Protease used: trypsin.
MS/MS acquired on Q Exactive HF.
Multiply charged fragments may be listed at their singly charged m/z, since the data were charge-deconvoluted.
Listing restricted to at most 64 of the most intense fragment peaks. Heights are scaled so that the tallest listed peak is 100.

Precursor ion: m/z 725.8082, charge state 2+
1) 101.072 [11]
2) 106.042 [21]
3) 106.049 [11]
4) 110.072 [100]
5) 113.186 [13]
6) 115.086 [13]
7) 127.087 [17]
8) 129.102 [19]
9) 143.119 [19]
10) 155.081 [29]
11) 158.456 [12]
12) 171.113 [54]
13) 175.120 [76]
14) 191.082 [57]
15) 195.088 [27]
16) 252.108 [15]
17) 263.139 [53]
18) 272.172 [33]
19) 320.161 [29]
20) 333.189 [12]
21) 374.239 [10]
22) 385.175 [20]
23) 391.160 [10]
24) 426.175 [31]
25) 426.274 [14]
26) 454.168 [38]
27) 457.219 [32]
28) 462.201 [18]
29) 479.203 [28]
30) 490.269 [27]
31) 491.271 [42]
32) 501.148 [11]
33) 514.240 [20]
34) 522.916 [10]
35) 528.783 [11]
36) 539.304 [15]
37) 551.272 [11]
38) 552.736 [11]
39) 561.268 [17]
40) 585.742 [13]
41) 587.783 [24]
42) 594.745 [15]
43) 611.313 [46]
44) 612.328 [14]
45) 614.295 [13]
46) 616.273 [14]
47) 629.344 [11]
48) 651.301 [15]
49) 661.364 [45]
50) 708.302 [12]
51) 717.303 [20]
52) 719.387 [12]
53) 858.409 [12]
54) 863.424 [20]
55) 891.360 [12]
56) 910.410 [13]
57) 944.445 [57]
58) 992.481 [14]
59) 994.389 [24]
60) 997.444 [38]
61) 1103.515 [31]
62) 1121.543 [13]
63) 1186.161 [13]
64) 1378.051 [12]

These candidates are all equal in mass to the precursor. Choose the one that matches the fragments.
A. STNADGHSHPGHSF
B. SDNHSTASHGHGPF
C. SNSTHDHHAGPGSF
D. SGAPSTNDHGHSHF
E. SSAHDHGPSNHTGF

B

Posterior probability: 0.99
Assignments: y2 at 263.14, y3 at 320.16, y4 at 457.22, y5 at 514.24, y6 at 651.30, y9 at 910.41, y10 at 997.44, b4 at 454.17, b10 at 994.39, b12++ at 594.75, y12-NH3++ at 616.27, b12-H2O++ at 585.74, a4 at 426.18, precursor-NH3++ at 717.30, int GHG at 252.11, Imm-H at 110.07